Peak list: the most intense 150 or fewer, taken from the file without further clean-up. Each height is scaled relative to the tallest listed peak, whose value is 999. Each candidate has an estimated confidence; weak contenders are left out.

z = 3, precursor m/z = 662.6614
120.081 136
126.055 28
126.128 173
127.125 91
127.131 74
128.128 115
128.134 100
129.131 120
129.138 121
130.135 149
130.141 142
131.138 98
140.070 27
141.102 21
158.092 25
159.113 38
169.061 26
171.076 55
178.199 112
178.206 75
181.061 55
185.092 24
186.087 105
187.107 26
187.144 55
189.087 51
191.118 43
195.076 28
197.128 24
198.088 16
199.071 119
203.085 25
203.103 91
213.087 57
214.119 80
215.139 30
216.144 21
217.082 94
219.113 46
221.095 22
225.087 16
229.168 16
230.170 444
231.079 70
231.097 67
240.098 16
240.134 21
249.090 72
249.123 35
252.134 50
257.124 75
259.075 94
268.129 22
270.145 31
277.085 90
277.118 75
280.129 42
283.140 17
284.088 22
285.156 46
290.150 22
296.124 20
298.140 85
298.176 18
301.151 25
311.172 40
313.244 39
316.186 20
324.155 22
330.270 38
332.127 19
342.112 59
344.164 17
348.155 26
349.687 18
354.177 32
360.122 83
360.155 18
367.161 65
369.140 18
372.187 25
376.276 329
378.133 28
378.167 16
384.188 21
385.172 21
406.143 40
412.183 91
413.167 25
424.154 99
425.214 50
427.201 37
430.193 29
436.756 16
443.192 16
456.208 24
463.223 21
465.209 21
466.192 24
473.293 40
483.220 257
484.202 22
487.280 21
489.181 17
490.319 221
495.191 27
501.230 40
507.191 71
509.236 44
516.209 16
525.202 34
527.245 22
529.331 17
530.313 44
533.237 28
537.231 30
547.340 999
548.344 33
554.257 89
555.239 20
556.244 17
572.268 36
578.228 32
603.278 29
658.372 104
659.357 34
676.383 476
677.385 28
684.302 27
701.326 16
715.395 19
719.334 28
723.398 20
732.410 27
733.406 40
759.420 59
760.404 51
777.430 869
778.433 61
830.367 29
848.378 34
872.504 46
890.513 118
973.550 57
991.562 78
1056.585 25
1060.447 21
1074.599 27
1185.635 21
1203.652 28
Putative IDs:
- ESVNAAFEM(+15.99)TLTEGNK(+229.16)	0.99
Mods: oxidation on M9 and a TMT 6/10/11-plex tag on K16
Chemical formula: C81[13C]4H137N20[15N]O31S
Explained intensity: 81%
Backbone bonds with an ion: 13 of 15
Source protein: Enoyl-CoA hydratase, mitochondrial (Echs1, Q8BH95)
Residues: 242-257
Precursor neutral mass: 1984.962 Da
Annotated peaks: y1+ 376.28 | y2+ 490.32 | y3+ 547.34 | y4+ 676.38 | y5+ 777.43 | y6+ 890.51 | y7+ 991.56 | b2+ 217.08 | b4+ 430.19 | b5+ 501.23 | b6+ 572.27 | b7+ 719.33 | b8+ 848.38 | y2-NH3+ 473.29 | y3-H2O+ 529.33 | y3-NH3+ 530.31 | y4-H2O+ 658.37 | y4-NH3+ 659.36 | y5-H2O+ 759.42 | y5-NH3+ 760.40 | y6-H2O+ 872.50 | y6-H2O++ 436.76 | y7-H2O+ 973.55 | y7-H2O++ 487.28 | y8-CH4SO+ 1074.60 | b2-H2O+ 199.07 | b3-H2O+ 298.14 | b4-H2O+ 412.18 | b4-NH3+ 413.17 | b5-H2O+ 483.22 | b5-NH3+ 484.20 | b6-H2O+ 554.26 | b6-NH3+ 555.24 | b7-H2O+ 701.33 | b8-H2O+ 830.37 | a2+ 189.09 | NA-CO internal 158.09 | SV-CO internal 159.11 | NA internal 186.09 | SV internal 187.11 | TL-CO internal 187.14 | AF-CO internal 191.12 | TL-H2O internal 197.13 | TE-CO internal 203.10 | TE-H2O internal 213.09 | VN internal 214.12 | TL internal 215.14 | AF internal 219.11 | M(+15.99)T-CO internal 221.10 | M(+15.99)T-H2O internal 231.08 | TE internal 231.10 | M(+15.99)T internal 249.09 | FE-CO internal 249.12 | NAA internal 257.12 | EM(+15.99)-H2O internal 259.08 | EM(+15.99) internal 277.09 | FE internal 277.12 | SVN-H2O internal 283.14 | VNA internal 285.16 | AAF internal 290.15 | TLT-H2O internal 298.18 | SVN internal 301.15 | TLT internal 316.19 | AFE internal 348.16 | EM(+15.99)T-H2O internal 360.12 | SVNA internal 372.19 | EM(+15.99)T internal 378.13 | FEM(+15.99)-H2O internal 406.14 | FEM(+15.99) internal 424.15 | M(+15.99)TLT internal 463.22 | AFEM(+15.99) internal 495.19 | FEM(+15.99)T internal 525.20 | imm(F) 120.08 | tag ion 230.17 | reporter 126.13 | reporter 127.13 | reporter 127.13 | reporter 128.13 | reporter 128.13 | reporter 129.13 | reporter 129.14 | reporter 130.14 | reporter 130.14 | reporter 131.14 | y3+ 13C 548.34 | y4+ 13C 677.39 | y5+ 13C 778.43

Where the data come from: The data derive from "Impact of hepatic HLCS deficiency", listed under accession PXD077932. The sample originates from Mus musculus. Recorded for this sample: run type: fraction series; material: liver; genotype: Hlcs floxed; time: 24 h fasted; tmt mix: eGFP-injected control and iCre-injected Hlcs liver knockout; fraction: 11. The sample was digested using trypsin. The measurements used Orbitrap Fusion Lumos as the mass spectrometer and HCD for fragmentation.